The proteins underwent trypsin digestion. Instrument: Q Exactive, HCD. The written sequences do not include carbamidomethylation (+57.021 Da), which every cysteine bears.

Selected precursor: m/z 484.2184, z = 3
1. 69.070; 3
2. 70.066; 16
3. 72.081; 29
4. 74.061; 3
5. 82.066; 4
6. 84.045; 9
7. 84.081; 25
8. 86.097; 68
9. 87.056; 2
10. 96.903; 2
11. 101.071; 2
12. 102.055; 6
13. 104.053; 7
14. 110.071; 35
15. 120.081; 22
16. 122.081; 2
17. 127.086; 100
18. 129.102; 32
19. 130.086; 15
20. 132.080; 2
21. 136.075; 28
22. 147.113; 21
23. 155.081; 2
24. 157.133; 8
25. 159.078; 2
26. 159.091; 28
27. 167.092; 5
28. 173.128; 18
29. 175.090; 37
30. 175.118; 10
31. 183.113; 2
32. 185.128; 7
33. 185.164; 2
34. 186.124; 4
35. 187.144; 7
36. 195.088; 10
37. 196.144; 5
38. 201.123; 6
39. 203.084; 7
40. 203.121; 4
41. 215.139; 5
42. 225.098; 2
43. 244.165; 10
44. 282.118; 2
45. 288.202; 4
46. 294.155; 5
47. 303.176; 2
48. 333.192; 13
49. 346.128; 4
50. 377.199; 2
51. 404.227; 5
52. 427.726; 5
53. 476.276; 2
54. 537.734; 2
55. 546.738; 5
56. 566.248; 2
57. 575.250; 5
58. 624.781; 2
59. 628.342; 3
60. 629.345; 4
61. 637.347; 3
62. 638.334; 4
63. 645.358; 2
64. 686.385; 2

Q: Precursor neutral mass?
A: 1449.633 Da, where the mass equals 3 times (m/z − 1.00728).

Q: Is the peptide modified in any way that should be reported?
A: No reportable modification.

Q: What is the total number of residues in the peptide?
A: Length: 13 residues.

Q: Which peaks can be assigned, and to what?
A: 72.081 imm V; 74.061 y1^2; 84.081 imm K-NH3; 104.053 imm M; 110.071 imm H; 129.102 y1-H2O; 130.086 y1-NH3; 136.075 imm Y; 147.113 y1; 159.091 imm W; 175.090 a2; 203.084 b2; 282.118 internal GHS; 294.155 internal VGH; 333.192 y2; 404.227 y3; 537.734 y9-H2O^2; 546.738 y9^2; 566.248 y10-H2O^2; 575.250 y10^2; 624.781 y11^2; 638.334 y5

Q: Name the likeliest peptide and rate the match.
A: AMVGHSDDAYAWK
Match probability: 0.99